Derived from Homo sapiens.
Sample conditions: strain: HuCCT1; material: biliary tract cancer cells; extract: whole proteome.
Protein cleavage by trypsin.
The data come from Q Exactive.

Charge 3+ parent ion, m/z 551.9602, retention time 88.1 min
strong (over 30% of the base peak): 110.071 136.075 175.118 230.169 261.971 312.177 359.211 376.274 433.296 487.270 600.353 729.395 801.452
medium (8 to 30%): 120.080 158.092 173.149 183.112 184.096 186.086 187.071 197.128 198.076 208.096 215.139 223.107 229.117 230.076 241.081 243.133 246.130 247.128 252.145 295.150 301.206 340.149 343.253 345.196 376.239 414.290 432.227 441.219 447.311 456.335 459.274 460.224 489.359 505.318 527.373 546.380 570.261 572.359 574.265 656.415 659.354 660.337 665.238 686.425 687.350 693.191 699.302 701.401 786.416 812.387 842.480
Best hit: (+229.16)-EQLQ(+0.98)LLEEQ(+0.98)HR
Probability: 0.99
Close rivals: none
Mods: a TMT 6/10/11-plex tag on the N-terminus, deamidation on Q4 and deamidation on Q9
Precursor error: +0.9 ppm
Cleavages seen: 10 of 10
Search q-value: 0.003
From protein: Plectin (PLEC, Q15149)
Stretches of unproven order: none
Fragment assignments: {"H immonium": 110.071, "y1-NH3": 158.092, "y1": 175.118, "intact tag": 230.169, "y2-NH3": 295.150, "y2": 312.177, "b1": 359.211, "y3": 441.219, "a2": 459.274, "b2": 487.270, "y4": 570.261, "a3": 572.359, "b3": 600.353, "y5": 699.302, "a4": 701.401, "b4": 729.395, "y6": 812.387, "b5": 842.480}